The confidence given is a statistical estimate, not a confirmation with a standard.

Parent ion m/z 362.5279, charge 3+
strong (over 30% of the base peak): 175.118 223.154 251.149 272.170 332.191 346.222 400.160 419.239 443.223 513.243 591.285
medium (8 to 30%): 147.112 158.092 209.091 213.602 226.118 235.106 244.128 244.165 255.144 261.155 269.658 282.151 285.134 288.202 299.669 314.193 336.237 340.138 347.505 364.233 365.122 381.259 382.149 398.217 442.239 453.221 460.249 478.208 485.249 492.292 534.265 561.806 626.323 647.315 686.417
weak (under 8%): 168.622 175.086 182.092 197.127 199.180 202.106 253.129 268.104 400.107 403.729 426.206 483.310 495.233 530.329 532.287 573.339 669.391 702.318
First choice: DFHLIQANK [65%]; else N(deam)FHLIQANK [20%]
The fragments do not clearly separate these candidates.
Observed mass: 1084.562 Da
Peak assignments under the best match:
mz,ion
147.112,y1
235.106,a2
244.128,y2-NH3
261.155,y2
332.191,y3
364.233,int HLI
382.149,b3-H2O
398.217,int FHL
400.160,b3
403.729,y7-NH3++
442.239,y4-H2O
443.223,y4-NH3
460.249,y4
485.249,a4
492.292,int HLIQ
495.233,b4-H2O
513.243,b4
626.323,b5
669.391,y6-NH3
686.417,y6

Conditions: In terms of species, the sample is from Homo sapiens. Sample details: strain: NB4; material: cells; medium: RPMI-1640; method: label-free nanoLC-MS/MS, Q Exactive, Top10 HCD. Digested with trypsin. The technique used to fragment the peptides was HCD.